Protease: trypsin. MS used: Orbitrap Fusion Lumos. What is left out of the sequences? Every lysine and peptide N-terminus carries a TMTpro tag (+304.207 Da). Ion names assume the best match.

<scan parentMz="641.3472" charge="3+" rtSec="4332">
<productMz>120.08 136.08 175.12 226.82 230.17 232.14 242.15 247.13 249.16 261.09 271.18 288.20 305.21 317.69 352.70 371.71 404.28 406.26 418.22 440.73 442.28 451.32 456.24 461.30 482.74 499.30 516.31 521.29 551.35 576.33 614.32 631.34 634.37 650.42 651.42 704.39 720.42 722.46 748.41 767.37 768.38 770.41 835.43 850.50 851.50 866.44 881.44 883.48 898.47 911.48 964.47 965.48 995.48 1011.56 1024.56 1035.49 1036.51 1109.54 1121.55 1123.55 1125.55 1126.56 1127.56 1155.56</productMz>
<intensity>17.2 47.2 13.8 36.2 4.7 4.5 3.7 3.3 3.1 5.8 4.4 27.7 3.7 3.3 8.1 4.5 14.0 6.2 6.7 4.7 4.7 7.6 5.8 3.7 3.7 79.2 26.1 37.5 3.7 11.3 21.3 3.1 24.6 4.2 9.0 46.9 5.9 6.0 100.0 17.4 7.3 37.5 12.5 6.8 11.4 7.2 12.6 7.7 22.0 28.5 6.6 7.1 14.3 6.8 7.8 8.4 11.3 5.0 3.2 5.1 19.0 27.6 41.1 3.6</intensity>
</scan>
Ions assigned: y1 +R 175.12 | y2 +G 232.14 | y4 +PI 442.28 | y5 +G 499.30 | y6 +D 614.32 | y8 +GV 770.41 | y9 +Q 898.47 | y10 +L 1011.56 | b1 +T 406.26 | b2 +D 521.29 | b3 +L 634.37 | b4 +N 748.41 | b5 +Y 911.48 | b6 +L 1024.56 | y9-NH3 881.44 | y9-H2O^2 440.73 | a4 720.42 | a5 883.48 | internal-LQ 242.15 | immonium Y 136.08 | tag ion 305.21
Suggested sequence: TDLNYLQGVDGPIGR, 99%
Modified residues: only the fixed ones
Molecular formula: C78[13C]7H137N21[15N]2O27
Precursor neutral mass: 1921.020 Da